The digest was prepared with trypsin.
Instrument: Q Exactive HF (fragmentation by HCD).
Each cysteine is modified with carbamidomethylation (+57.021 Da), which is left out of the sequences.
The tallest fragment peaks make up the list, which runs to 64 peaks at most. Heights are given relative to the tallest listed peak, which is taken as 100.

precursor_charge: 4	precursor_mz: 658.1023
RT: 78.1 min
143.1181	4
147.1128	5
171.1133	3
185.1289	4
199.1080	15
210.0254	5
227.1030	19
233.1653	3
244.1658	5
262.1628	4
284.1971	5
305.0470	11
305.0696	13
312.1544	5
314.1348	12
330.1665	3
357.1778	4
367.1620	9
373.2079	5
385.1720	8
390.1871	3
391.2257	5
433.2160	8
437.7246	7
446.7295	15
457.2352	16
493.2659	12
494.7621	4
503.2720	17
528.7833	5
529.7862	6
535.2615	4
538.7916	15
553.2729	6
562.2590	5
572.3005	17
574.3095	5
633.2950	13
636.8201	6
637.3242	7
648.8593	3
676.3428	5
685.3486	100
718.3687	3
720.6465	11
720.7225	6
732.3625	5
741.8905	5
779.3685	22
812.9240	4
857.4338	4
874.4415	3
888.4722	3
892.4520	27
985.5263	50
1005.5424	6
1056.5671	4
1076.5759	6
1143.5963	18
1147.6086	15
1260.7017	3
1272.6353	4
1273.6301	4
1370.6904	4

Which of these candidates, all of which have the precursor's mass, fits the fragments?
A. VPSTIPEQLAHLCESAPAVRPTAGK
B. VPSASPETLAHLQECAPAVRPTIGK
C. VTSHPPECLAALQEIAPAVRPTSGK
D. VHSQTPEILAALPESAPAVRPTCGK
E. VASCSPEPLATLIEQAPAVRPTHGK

It's D: VHSQTPEILAALPESAPAVRPTCGK. For the b and y ions, the match counts are 1 for A, 1 for B, 1 for C, 27 for D and 2 for E.

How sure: 0.99
Fragment annotation: int AV-CO 143.1181 | y1 147.1128 | int AV 171.1133 | int LA 185.1289 | int TP 199.1080 | int PE 227.1030 | int PES 314.1348 | int PESA 385.1720 | b7^2 390.1871 | b8-H2O^2 437.7246 | b8^2 446.7295 | y13^3 457.2352 | y9^2 493.2659 | b9-NH3^2 494.7621 | b9^2 503.2720 | y10^2 528.7833 | b10-H2O^2 529.7862 | b5-H2O 535.2615 | b10^2 538.7916 | b5 553.2729 | y11^2 572.3005 | b11^2 574.3095 | b6-NH3 633.2950 | y12^2 636.8201 | y12^2 13C 637.3242 | y13-H2O^2 676.3428 | y13^2 685.3486 | y6 718.3687 | y14^2 741.8905 | b7 779.3685 | y16^2 812.9240 | b8-H2O 874.4415 | y8 888.4722 | b8 892.4520 | y9 985.5263 | b9 1005.5424 | y10 1056.5671 | b10 1076.5759 | y11 1143.5963 | b11 1147.6086 | b12 1260.7017 | y12 1272.6353 | y12 13C 1273.6301